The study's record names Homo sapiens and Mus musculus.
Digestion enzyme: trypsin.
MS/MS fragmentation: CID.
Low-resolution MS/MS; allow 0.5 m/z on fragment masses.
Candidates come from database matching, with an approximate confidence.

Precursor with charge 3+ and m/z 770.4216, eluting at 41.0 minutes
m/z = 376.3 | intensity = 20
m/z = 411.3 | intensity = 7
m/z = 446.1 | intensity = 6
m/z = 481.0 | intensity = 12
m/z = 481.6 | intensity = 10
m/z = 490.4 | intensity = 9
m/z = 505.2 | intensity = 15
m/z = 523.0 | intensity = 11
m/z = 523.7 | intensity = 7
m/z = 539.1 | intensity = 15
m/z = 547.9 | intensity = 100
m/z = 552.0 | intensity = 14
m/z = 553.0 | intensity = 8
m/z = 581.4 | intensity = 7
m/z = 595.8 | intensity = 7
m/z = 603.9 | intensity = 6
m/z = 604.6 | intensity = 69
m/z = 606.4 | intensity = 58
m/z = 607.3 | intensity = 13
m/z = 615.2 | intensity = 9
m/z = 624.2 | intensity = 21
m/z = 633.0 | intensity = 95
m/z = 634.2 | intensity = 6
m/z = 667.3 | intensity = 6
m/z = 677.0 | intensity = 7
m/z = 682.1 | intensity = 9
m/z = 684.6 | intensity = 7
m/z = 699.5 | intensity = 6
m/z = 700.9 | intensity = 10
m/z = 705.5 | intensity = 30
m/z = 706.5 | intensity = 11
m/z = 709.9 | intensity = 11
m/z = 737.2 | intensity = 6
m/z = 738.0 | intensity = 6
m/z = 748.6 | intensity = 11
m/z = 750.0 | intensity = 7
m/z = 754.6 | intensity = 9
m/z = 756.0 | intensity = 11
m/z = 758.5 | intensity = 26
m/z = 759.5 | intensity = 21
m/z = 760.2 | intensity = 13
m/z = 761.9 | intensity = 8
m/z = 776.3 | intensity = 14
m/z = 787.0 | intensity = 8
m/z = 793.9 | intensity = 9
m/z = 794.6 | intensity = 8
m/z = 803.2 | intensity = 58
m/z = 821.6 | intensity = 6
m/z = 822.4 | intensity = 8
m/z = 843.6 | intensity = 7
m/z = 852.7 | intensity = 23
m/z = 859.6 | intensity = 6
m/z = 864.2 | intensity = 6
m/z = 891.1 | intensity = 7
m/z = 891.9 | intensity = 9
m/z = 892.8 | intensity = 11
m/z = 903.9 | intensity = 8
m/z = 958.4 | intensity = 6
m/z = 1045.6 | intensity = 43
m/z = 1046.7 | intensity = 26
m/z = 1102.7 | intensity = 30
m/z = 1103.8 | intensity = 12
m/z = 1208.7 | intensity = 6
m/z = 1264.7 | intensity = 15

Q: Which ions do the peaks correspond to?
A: b9^2 = 547.9; b11^2 = 633.0; b10^2 = 604.6; b15^2 = 803.2; y3 = 606.4; y8 = 1045.6; y4 = 705.5; y9 = 1102.7; y8 iso1 = 1046.7; y5-H2O or b14-H2O^2 = 758.5; b16^2 = 852.7; y1 = 376.3; y2 = 505.2; b11 = 1264.7; y9^2 = 552.0; y5 = 776.3; y3 iso1 = 607.3; y9 iso1 = 1103.8; y4 iso1 = 706.5; b13^2 = 709.9; b15-H2O^2 = 793.9; b8^2 = 490.4; b6^2 = 411.3; b5 = 684.6; b16-H2O^2 = 843.6; b6 = 821.6

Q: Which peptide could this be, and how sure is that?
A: [TMT6plex]-VALGNHSADLGPGDAVTEK[TMT6plex] - 99%

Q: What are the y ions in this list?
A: y1, y2, y3, y4, y5, y8 and y9.

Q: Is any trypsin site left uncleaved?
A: No, none.

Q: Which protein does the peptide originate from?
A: Lysosomal-trafficking regulator (Lyst, P97412, Mus musculus), residues 1160 to 1178.